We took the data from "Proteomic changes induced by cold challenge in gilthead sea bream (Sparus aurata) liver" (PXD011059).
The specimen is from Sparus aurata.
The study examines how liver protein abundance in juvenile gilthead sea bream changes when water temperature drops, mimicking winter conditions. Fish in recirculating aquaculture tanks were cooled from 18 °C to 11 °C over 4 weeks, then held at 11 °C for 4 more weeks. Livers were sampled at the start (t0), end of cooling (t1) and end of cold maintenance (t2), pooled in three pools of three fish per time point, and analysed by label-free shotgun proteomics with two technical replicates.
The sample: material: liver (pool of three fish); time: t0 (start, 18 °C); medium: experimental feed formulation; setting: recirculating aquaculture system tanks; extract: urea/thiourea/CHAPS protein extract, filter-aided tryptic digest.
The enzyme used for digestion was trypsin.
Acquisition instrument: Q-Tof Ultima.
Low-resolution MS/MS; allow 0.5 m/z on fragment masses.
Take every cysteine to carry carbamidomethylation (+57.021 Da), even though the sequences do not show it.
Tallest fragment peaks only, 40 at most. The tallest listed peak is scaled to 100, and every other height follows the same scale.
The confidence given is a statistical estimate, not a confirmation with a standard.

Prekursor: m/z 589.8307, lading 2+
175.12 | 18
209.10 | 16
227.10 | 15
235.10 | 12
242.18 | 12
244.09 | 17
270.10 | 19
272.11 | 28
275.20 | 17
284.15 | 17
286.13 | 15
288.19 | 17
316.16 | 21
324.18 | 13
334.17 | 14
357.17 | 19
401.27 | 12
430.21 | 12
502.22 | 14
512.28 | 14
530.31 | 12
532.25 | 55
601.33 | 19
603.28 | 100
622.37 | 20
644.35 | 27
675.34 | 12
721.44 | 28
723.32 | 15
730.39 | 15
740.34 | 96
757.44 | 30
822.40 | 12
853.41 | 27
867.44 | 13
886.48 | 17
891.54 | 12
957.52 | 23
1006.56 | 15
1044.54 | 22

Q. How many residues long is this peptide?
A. 11 amino acid residues.

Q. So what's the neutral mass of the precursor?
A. (m/z − 1.00728) × 2 = 1177.647 Da.

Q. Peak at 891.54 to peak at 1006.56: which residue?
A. Delta = 115.02; match: aspartate (D) (residue mass 115.03).

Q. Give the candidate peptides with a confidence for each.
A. TADGIVSFLKK [0.99]

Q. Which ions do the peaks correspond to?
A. 270.10 [b3-H2O+] | 275.20 [y2+] | 288.19 [b3+] | 430.21 [a5+] | 622.37 [y5+] | 644.35 [b7+] | 721.44 [y6+] | 886.48 [b9-H2O+] | 891.54 [y8+] | 1006.56 [y9+]

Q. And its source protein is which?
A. Protein disulfide-isomerase (PDIA3, A0A671XUZ4), residues 113 to 123.

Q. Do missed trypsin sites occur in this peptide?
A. Total missed: 1 (after K10).

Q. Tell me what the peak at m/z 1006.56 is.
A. m/z 1006.56 is labelled y9+, which refers to the last 9 residues (DGIVSFLKK), charge 1+.

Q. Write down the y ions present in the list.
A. y2, y5, y6, y8 and y9.